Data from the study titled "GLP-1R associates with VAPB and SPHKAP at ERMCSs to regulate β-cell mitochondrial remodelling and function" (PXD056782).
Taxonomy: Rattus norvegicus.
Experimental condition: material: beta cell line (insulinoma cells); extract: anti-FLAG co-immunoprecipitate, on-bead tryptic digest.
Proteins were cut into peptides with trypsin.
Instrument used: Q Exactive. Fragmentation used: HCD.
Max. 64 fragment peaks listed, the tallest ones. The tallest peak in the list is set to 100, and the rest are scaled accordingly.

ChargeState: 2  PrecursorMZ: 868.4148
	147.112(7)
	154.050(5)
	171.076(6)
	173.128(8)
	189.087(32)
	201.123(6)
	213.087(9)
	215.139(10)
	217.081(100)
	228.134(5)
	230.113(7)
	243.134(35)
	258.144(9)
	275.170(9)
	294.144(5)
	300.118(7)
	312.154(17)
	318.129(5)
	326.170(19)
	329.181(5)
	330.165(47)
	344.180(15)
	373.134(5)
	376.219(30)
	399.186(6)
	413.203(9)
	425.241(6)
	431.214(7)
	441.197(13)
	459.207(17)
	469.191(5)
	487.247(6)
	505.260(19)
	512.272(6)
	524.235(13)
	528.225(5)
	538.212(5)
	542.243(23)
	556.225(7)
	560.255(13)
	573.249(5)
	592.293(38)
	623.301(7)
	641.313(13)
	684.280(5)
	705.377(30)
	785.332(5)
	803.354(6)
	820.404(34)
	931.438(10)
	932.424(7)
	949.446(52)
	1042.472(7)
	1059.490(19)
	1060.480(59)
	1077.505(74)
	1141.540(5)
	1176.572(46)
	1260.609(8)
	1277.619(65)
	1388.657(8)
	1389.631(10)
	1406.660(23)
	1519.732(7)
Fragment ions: y1 (147.112), y2 (275.170), y3 (376.219), y4 (505.260), y5 (592.293), y6 (705.377), y7 (820.404), y8 (949.446), y9 (1077.505), y10 (1176.572), y11 (1277.619), y12 (1406.660), y13 (1519.732), b2 (217.081), b3 (330.165), b4 (459.207), b5 (560.255), y2-NH3 (258.144), y4-H2O (487.247), y8-H2O (931.438), y8-NH3 (932.424), y9-H2O (1059.490), y9-NH3 (1060.480), y12-H2O (1388.657), y12-NH3 (1389.631), b3-H2O (312.154), b4-H2O (441.197), b5-H2O (542.243), b6-H2O (641.313), a2 (189.087), a4 (431.214), int. TV-CO (173.128), int. TV (201.123), int. EL-CO (215.139), int. VQ (228.134), int. TQ (230.113), int. EL (243.134), int. SET-H2O (300.118), int. SET (318.129), int. LET-H2O (326.170), int. TVQ (329.181), int. LET (344.180), int. QED (373.134)
Proposed peptide: SELETVQEDLSETQK
Certainty: 99%
Modifications: none
Precursor error: -0.5 ppm
Cleavages seen: 13 of 14
Source protein: Golgin A3 (Golga3, D3ZLD5)
Neutral mass: 1734.815 Da
Stretches of unproven order: S1-E2